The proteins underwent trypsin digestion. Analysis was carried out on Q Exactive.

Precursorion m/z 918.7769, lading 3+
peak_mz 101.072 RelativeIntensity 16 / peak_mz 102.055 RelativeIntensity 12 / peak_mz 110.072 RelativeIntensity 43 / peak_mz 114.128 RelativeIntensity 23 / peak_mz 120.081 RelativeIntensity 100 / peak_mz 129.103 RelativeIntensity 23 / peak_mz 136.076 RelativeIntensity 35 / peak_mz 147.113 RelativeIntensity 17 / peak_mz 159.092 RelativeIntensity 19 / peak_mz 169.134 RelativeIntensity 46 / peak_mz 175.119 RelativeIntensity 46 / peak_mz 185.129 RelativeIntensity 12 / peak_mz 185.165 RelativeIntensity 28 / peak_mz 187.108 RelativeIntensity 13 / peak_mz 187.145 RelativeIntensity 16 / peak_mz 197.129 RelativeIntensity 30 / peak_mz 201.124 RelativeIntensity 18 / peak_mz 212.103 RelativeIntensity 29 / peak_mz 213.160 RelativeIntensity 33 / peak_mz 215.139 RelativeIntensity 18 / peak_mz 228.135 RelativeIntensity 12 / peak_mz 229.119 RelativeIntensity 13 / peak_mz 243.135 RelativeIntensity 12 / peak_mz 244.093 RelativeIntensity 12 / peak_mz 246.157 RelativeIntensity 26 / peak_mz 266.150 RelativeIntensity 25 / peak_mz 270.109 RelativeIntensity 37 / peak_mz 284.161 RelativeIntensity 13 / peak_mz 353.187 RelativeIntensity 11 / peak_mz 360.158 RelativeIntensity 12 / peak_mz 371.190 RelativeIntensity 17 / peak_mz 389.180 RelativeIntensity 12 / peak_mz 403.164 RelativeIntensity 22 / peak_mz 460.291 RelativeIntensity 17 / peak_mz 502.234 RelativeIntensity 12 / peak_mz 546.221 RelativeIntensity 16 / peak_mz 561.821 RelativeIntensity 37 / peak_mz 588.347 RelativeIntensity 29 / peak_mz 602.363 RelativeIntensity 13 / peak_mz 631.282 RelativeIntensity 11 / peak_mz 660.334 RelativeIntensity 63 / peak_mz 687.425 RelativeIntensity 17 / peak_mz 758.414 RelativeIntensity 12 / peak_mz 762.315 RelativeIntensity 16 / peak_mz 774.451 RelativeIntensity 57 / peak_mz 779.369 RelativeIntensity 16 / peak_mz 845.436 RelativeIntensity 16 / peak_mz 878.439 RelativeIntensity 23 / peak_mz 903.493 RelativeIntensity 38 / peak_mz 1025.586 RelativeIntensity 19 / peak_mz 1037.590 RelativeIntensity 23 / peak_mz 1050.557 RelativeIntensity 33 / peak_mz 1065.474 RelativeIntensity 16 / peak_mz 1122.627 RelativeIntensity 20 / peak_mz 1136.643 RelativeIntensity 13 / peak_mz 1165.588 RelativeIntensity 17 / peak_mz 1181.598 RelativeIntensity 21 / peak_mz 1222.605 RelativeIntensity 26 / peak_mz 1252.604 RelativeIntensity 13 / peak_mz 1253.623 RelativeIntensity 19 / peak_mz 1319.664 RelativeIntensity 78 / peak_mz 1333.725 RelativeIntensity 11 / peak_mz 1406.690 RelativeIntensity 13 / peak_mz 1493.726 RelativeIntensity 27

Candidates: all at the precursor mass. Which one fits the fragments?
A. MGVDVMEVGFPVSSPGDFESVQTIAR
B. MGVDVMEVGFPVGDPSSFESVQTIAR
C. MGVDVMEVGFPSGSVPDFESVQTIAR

It is A, MGVDVMEVGFPVSSPGDFESVQTIAR.

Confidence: very high, 99%
Peaks accounted for: 101.072 is Imm-Q, 102.055 is Imm-E, 120.081 is Imm-F, 169.134 is internal-PV-CO, 175.119 is y1, 185.129 is internal-IA, 187.108 is internal-VS, 187.145 is internal-TI-CO, 197.129 is internal-PV, 201.124 is internal-EV-CO, 215.139 is internal-TI, 228.135 is internal-VQ, 229.119 is internal-EV, 246.157 is y2, 266.150 is internal-PVS-H2O, 270.109 is internal-PGD, 284.161 is internal-PVS, 360.158 is internal-VME, 371.190 is internal-GVDV, 403.164 is b4, 460.291 is y4, 502.234 is b5, 546.221 is internal-PGDFE, 588.347 is y5, 660.334 is y12^2, 687.425 is y6, 762.315 is b7, 774.451 is y7, 845.436 is y16^2, 903.493 is y8, 1050.557 is y9, 1065.474 is b10, 1165.588 is y10, 1222.605 is y11, 1319.664 is y12, 1406.690 is y13, 1493.726 is y14